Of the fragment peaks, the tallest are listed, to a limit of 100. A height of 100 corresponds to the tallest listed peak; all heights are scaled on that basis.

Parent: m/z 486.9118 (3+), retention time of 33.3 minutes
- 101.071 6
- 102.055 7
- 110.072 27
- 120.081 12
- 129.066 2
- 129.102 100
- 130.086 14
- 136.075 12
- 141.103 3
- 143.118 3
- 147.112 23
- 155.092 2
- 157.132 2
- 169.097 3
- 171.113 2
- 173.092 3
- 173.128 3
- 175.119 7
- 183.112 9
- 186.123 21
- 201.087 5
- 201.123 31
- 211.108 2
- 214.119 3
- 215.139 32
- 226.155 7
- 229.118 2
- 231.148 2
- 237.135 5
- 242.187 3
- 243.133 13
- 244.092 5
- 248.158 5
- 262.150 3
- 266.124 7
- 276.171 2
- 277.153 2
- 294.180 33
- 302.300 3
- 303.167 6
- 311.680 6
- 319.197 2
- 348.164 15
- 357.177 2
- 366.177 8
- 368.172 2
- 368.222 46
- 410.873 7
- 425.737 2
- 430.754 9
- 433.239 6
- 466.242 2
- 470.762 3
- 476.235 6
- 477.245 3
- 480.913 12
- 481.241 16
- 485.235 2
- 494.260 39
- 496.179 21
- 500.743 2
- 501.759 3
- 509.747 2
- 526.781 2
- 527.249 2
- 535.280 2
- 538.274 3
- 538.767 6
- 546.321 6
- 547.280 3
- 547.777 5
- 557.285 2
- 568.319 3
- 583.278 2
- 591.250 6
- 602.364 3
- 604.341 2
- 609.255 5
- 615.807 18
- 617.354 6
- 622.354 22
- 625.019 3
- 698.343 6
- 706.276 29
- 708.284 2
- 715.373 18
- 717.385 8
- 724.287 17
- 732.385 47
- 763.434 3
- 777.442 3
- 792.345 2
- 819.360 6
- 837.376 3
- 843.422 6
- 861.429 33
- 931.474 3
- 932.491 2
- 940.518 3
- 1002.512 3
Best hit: EVHQDDIKAEFK [99%]
Modifications: none; Formula: C64H99N17O22; Calculated mass: 1457.7151 Da; Precursor error: -1.0 ppm; Matched intensity: 61%; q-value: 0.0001; Neutral mass: 1457.714 Da; Order not shown by the fragments: E1-V2, Q4-D5, A9-E10
What each peak is:
| m/z | ion |
|---|---|
| 101.071 | imm. Q |
| 102.055 | a1 |
| 110.072 | imm. H |
| 120.081 | imm. F |
| 129.102 | y1-18 |
| 130.086 | y1-17 |
| 147.112 | y1 |
| 173.092 | internal-AE-28 |
| 201.087 | internal-AE |
| 201.123 | a2 |
| 211.108 | b2-18 |
| 229.118 | b2 |
| 237.135 | internal-VH |
| 242.187 | internal-IK |
| 244.092 | internal-QD |
| 266.124 | internal-HQ |
| 276.171 | y2-18 |
| 277.153 | y2-17 |
| 294.180 | y2 |
| 303.167 | y5-17^2+ |
| 311.680 | y5^2+ |
| 348.164 | b3-18 |
| 366.177 | b3 |
| 368.222 | y6^2+ |
| 410.873 | y10^3+ |
| 425.737 | y7^2+ |
| 480.913 | parent-18^3+ |
| 494.260 | y4 |
| 496.179 | internal-HQDD |
| 509.747 | b9-18^2+ |
| 538.274 | y9-18^2+ |
| 538.767 | y9-17^2+ |
| 547.280 | y9^2+ |
| 583.278 | b10^2+ |
| 591.250 | b5-18 |
| 604.341 | y5-18 |
| 609.255 | b5 |
| 615.807 | y10^2+ |
| 622.354 | y5 |
| 706.276 | b6-18 |
| 724.287 | b6 |
| 819.360 | b7-18 |
| 837.376 | b7 |

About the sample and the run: Cleaved with trypsin.